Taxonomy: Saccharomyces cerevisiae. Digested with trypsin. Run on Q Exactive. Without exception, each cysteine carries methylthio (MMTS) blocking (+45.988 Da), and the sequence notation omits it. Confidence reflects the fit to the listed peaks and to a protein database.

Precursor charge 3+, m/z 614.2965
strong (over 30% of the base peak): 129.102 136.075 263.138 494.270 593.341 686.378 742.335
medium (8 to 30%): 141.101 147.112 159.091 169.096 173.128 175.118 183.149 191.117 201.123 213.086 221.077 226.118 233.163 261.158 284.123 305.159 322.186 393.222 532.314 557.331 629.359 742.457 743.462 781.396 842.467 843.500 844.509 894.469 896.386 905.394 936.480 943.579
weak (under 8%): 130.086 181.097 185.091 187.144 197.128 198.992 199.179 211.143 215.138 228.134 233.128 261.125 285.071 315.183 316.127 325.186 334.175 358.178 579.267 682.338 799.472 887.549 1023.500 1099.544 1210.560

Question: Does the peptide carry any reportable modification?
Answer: Nope.

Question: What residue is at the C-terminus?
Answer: Arginine [R].

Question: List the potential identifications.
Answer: YPIKETGFYCVTAFR (99%)

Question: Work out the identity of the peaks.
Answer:
ion	m/z
Imm-Y	136.075
y4	494.270
y6	742.335
y5	593.341
y1	175.118
b8	936.480
y3	393.222
y7	905.394
y2-NH3	305.159
y2	322.186
a2	233.128
b9	1099.544
b2	261.125

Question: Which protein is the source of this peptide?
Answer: Membrane protein PTM1 (PTM1, P32857), residues 154 to 168.